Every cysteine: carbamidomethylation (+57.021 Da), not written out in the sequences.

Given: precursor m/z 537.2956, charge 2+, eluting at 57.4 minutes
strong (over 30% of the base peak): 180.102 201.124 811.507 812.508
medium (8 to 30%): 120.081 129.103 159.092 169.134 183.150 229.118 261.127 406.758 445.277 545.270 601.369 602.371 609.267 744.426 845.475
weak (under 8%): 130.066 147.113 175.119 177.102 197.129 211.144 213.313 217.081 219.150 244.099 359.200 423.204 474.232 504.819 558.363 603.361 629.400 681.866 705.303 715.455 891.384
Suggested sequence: DLTDALGQIK
How sure: very strong
Could also be: none found
Elemental formula: C46H80N12O17 | Calculated monoisotopic mass: 1072.5764 Da | Precursor mass error: +0.2 ppm | Protein: Spectrin beta chain, non-erythrocytic 5 isoform X1 (sptbn5, A0AB32T6Z4) | Taxon: Danio rerio | Residues whose order the peaks leave open: D1-L2, G7-I9
Peaks accounted for:
147.113,y1
445.277,y4
558.363,y5
629.400,y6
744.426,y7
845.475,y8
229.118,b2
129.103,y1-18
201.124,a2

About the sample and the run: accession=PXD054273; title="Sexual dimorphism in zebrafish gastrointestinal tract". The material is from Danio rerio. Conditions of this sample: material: gastrointestinal tract. Enzymatic digestion was performed using trypsin. Acquisition details: instrument Q Exactive HF, fragmentation HCD.